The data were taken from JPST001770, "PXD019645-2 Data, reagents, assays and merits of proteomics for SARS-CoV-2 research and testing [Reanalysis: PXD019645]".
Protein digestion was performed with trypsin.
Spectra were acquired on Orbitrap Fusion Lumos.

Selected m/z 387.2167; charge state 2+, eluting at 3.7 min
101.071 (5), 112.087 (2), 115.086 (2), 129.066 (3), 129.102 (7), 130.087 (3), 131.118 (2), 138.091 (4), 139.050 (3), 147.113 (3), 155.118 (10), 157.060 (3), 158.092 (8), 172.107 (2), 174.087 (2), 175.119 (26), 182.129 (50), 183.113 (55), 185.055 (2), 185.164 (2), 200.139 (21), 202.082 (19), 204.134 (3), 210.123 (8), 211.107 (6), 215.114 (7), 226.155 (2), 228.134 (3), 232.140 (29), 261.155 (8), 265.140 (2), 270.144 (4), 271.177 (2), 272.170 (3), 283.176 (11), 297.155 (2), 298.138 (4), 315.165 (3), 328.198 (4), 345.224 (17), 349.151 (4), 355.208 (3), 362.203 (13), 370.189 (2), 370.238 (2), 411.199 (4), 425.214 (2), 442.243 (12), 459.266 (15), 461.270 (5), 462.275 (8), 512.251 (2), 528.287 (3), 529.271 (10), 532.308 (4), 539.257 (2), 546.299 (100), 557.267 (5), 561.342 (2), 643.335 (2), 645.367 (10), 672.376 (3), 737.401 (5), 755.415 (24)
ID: QVSNIGR
Posterior probability: 0.99
Modifications: none; Precursor mass error: -0.4 ppm; Share of listed intensity explained: 54%; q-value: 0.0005; Neutral mass: 772.419 Da; Residues the ladder does not order: none
Matched peaks: 175.119 y1, 232.140 y2, 345.224 y3, 459.266 y4, 546.299 y5, 645.367 y6, 228.134 b2, 315.165 b3, 158.092 y1-17, 215.114 y2-17, 328.198 y3-17, 442.243 y4-17, 528.287 y5-18, 529.271 y5-17, 265.140 y5-17^2, 210.123 b2-18, 211.107 b2-17, 297.155 b3-18, 298.138 b3-17, 411.199 b4-18, 101.071 a1, 200.139 a2, 174.087 int. SN-28, 202.082 int. SN, 112.087 R-17 immonium